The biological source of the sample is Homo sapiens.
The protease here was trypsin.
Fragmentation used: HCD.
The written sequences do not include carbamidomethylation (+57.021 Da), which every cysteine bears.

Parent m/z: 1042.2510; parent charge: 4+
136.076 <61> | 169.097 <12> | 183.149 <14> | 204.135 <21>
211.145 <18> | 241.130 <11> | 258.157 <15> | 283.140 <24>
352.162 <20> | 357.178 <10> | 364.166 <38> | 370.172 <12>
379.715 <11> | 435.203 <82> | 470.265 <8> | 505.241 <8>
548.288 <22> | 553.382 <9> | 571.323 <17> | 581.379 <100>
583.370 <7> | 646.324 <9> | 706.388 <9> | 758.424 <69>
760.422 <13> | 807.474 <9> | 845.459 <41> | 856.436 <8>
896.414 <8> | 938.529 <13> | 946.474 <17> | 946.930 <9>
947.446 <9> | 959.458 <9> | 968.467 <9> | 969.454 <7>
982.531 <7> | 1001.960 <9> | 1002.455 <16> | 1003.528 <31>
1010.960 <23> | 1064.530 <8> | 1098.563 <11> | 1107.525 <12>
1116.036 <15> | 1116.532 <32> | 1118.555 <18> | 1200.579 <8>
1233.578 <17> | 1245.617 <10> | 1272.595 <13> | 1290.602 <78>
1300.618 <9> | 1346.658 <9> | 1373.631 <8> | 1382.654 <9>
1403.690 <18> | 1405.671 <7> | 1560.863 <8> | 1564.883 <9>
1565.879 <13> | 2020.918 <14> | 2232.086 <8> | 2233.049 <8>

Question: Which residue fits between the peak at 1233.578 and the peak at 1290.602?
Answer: Measured gap 57.024 versus residue mass 57.021: a match to glycine (G).

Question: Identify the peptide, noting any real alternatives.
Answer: {"TRPLIPEMCFTSGGENTEPLPANSYIGDDGTSPLIACGK": 0.99}

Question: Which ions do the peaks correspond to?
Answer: 204.135 [y2], 364.166 [y3], 435.203 [y4], 548.288 [y5], 758.424 [y7], 379.715 [y7²⁺], 845.459 [y8], 1003.528 [y10], 1118.555 [y11], 1233.578 [y12], 1290.602 [y13], 1403.690 [y14], 968.467 [y19²⁺], 258.157 [b2], 581.379 [b5], 807.474 [b7], 1245.617 [b10], 1346.658 [b11], 2020.918 [b18], 1010.960 [b18²⁺], 1116.036 [b20²⁺], 1300.618 [b24²⁺], 1272.595 [y13-H2O], 959.458 [y19-H2O²⁺], 1064.530 [y21-H2O²⁺], 241.130 [b2-NH3], 1001.960 [b18-H2O²⁺], 1002.455 [b18-NH3²⁺], 1107.525 [b20-NH3²⁺], 1373.631 [b25-NH3²⁺], 553.382 [a5], 169.097 [int(PA)], 183.149 [int(PL-CO)], 211.145 [int(PL)], 283.140 [int(PAN)], 370.172 [int(PANS)], 646.324 [int(PANSYI)], 136.076 [Y immonium], 1116.532 [b20²⁺ 13C]

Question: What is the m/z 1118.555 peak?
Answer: It is y11 at m/z 1118.555: the last 11 residues (DGTSPLIACGK), charge 1+.

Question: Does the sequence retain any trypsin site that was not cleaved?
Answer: Count: 0.

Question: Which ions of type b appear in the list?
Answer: b2, b5, b7, b10, b11, b18, b20 and b24.

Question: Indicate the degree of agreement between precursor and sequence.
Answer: The expected m/z is 1042.2433, making the error +7.4 ppm.